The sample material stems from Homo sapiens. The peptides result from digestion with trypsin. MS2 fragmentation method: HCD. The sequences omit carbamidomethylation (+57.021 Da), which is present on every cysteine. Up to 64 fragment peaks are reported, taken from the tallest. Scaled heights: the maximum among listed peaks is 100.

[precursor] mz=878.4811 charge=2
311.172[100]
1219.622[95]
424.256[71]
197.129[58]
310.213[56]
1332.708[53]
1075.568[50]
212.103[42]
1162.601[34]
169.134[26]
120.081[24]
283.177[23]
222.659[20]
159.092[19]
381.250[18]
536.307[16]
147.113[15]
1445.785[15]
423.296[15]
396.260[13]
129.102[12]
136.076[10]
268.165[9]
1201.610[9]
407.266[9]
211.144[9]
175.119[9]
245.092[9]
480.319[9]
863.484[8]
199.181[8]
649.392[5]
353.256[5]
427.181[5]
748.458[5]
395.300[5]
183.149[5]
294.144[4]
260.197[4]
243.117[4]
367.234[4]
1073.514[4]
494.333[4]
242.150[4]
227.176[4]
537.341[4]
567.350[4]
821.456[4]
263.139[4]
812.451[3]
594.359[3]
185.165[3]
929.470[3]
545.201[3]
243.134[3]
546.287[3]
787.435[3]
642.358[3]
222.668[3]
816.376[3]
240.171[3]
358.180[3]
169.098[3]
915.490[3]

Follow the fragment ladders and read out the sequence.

The precursor ion at m/z 878.4811 carries charge 2+, so its neutral mass is 1754.948 Da.

We read the y series from the C-terminus, starting from water plus a proton (19.018):
y1 147.113: +128.095 = K
y2 260.197: +113.084 = L/I
y3 407.266: +147.069 = F
y4 536.307: +129.041 = E
y5 649.392: +113.085 = L/I
y6 748.458: +99.066 = V
y7 863.484: +115.026 = D
y9 1075.568: +212.084 = a gap that fits D + P (order open)
y10 1162.601: +87.033 = S
y11 1219.622: +57.021 = G
y12 1332.708: +113.086 = L/I
y13 1445.785: +113.077 = L/I
Difference between MH+ and the last y ion: 310.17 = a gap (residues unknown)

b series, N-terminal residue first, counted from a proton (1.007):
b2 212.103: +211.096 = a gap that fits N + P (order open)
b3 311.172: +99.069 = V
b4 424.256: +113.084 = L/I
b5 537.341: +113.085 = L/I
b6 594.359: +57.018 = G

Partial sequence: <gap 211.096>VLLGS<gap 212.084>DVLEFLK. Mass does not tell L from I, so L stands for either.

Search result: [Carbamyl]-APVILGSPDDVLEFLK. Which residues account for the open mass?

[Carbamyl]-AP weighs 211.096, for the gap of 211.096.
PD weighs 212.080, for the gap of 212.084.
The peptide's calculated mass is 1754.945 Da.

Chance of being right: 99%
Interpreted peaks: F immonium 120.081 | y1-H2O 129.102 | y1 147.113 | int(PV-CO) 169.134 | int(PV) 197.129 | int(IL-CO) 199.181 | b2 212.103 | int(IL) 227.176 | int(LE) 243.134 | y2 260.197 | a3 283.177 | int(PVI) 310.213 | b3 311.172 | a4 396.260 | y3 407.266 | int(PVIL) 423.296 | b4 424.256 | int(PDDV) 427.181 | int(PVILG) 480.319 | y4 536.307 | b5 537.341 | int(PVILGS) 567.350 | b6 594.359 | y5 649.392 | y6 748.458 | y15-H2O²⁺ 812.451 | y15²⁺ 821.456 | y7 863.484 | y9 1075.568 | y10 1162.601 | y11-H2O 1201.610 | y11 1219.622 | y12 1332.708 | y13 1445.785